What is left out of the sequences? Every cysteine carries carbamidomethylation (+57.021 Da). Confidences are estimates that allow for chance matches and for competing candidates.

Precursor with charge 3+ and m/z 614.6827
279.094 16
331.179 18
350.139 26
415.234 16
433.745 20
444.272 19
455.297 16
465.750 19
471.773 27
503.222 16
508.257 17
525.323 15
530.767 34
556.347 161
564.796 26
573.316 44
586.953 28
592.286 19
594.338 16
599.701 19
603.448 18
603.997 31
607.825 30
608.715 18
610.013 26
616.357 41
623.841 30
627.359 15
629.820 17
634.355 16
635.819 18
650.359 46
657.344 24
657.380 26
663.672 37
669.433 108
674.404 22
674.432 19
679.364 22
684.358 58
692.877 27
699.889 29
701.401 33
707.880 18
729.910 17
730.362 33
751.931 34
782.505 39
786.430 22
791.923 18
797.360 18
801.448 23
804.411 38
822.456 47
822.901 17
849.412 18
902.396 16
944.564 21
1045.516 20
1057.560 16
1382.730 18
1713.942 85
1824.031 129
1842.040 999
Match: KAMLVNKDCIIGLAAPK (99%)
Mods: only the fixed ones; Molecular formula: C81H144N22O22S2; Calculated mass: 1841.0267 Da; Precursor error: -0.2 ppm; Intensity explained: 57%; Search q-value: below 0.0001; Source protein: Homogentisate 1,2-dioxygenase (SAMN05444388_10987, A0A1M5S2T9); Protein positions: 92-108; Species: Flavobacterium johnsoniae; Measured neutral mass: 1841.026 Da; Order taken from the database: A2-M3, G12-K17
Fragment ions: 556.347 = y6, 669.433 = y7, 782.505 = y8, 471.773 = y9^2, 1057.560 = y10, 650.359 = y12^2, 699.889 = y13^2, 1713.942 = y16, 331.179 = b3, 444.272 = b4, 657.380 = b6, 530.767 = b9^2, 525.323 = b5-H2O, 1842.040 = parent, 415.234 = int(AMLV), 455.297 = int(LVNK)

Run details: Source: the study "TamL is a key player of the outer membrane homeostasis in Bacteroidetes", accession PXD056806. Sampled organism(s): Flavobacterium johnsoniae. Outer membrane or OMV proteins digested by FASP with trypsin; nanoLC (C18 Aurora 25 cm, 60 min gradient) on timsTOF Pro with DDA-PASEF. Sample details: medium: CYE medium. Protein cleavage by trypsin. For these measurements the instrument was timsTOF Pro.